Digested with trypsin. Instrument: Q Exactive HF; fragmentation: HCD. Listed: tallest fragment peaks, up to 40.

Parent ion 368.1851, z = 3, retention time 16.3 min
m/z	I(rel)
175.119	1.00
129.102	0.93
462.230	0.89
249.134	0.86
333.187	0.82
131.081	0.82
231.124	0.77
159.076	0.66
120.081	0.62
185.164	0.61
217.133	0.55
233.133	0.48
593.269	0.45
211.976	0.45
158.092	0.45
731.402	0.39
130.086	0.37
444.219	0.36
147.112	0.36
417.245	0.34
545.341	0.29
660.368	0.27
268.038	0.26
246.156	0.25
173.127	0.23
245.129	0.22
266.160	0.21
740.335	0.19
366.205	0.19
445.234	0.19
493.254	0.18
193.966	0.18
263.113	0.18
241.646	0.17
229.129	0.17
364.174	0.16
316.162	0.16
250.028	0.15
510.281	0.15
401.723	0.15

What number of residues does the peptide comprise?
9 residues long.

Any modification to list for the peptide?
None.

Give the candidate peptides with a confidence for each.
KHPFMESAR (prob. 99%)

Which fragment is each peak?
175.119: y(1); 462.230: y(4); 249.134: b(2)-NH3; 333.187: y(3); 131.081: int(SA-CO); 159.076: int(SA); 120.081: imm. F; 217.133: int(PF-CO); 593.269: y(5); 158.092: y(1)-NH3; 444.219: y(4)-H2O; 246.156: y(2); 245.129: int(PF); 266.160: b(2); 740.335: y(6); 493.254: b(4)-NH3; 229.129: y(2)-NH3; 316.162: y(3)-NH3; 510.281: b(4)
Probable co-eluting peptide: VLSAADKGNVK [z=3] - 147.112: y(1); 417.245: y(4); 545.341: y(5); 660.368: y(6); 731.402: y(7)